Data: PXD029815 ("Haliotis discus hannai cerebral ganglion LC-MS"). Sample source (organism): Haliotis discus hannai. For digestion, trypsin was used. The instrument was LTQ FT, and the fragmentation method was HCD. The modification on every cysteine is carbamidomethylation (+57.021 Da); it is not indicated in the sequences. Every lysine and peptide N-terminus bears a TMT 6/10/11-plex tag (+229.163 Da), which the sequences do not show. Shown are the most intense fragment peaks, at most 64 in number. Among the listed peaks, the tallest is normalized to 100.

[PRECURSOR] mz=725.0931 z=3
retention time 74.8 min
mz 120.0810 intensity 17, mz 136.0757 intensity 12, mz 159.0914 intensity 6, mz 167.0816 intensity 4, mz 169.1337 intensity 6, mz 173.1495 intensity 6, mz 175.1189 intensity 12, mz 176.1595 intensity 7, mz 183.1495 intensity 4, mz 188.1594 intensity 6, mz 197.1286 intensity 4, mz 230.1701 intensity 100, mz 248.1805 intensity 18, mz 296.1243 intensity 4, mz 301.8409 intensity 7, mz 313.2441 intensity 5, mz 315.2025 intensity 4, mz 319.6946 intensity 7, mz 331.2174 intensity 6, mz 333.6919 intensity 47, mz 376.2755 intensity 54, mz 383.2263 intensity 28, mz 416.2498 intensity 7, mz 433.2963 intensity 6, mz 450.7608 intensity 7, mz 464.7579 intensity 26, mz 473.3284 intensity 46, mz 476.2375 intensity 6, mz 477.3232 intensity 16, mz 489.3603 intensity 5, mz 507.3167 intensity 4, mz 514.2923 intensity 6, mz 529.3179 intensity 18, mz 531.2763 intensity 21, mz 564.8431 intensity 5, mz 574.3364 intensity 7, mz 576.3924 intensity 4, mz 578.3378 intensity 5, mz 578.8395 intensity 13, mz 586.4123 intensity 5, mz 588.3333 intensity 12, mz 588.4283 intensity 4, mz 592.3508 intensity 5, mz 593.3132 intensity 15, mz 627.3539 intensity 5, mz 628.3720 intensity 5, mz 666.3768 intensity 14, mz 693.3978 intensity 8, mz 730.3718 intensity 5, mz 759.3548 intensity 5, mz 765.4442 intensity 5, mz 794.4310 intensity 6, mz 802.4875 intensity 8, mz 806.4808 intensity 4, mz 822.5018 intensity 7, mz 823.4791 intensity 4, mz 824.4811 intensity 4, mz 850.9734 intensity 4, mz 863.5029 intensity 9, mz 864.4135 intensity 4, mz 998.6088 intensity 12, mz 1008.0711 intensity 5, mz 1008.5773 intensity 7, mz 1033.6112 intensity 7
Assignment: WDWTKPVSELPK (confidence 99%)
Molecular formula: C95[13C]12H164N19[15N]3O25
Calculated monoisotopic mass: 2172.2552 Da
Share of listed intensity explained: 38%
Source protein: Hemocyanin type 1 (A0A7R6RYX0)
Peptide ends: one end was not made by the enzyme
What each peak is:
159.0914,Imm-W
230.1701,cleaved tag
376.2755,y1
416.2498,b1
473.3284,y2
531.2763,b2
586.4123,y3
588.3333,b5++
794.4310,b9++
802.4875,y5
850.9734,b10++
998.6088,y7